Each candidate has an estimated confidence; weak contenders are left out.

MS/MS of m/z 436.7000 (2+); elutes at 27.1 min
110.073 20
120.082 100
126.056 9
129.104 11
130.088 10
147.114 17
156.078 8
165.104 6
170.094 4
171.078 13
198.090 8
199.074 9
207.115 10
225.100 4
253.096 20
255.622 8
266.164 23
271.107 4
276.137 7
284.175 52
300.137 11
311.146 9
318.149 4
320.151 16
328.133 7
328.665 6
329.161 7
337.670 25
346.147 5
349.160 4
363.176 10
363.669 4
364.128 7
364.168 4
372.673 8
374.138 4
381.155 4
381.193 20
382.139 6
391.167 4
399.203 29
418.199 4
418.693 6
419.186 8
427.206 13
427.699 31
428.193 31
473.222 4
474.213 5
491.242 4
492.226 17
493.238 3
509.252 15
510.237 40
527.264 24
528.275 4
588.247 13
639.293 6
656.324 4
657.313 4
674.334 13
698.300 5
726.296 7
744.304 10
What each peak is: y1 147.114; y2 284.175; y3 399.203; y4 527.264; y5 674.334; y5++ 337.670; b2 199.074; b3 346.147; b6 726.296; y1-H2O 129.104; y1-NH3 130.088; y2-H2O 266.164; y3-H2O 381.193; y4-H2O 509.252; y4-NH3 510.237; y4-NH3++ 255.622; y5-H2O 656.324; y5-NH3 657.313; y5-H2O++ 328.665; y5-NH3++ 329.161; y6-NH3++ 372.673; b3-H2O 328.133; a2 171.078; a3 318.149; a6 698.300; precursor-H2O++ 427.699; precursor-NH3++ 428.193; internal DH-CO 225.100; internal DH 253.096; internal FQ 276.137; internal QDH 381.155; internal FQD 391.167; imm. H 110.073; imm. F 120.082
Top candidate: (pyro)-QSFQDHK
Confidence: very likely
Competing matches: none found
PTMs: cyclisation to pyroglutamate on the N-terminus; Molecular formula: C38H53N11O13; Calculated mass: 871.3824 Da; Share of listed intensity explained: 73%; Backbone bonds with an ion: 5 of 6; From protein: Protein FRG1 (FRG1, Q14331); Organism: Homo sapiens; Residues whose order the peaks leave open: Q1-S2

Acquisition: Sampled organism(s): Homo sapiens. Peptide fragmentation: HCD.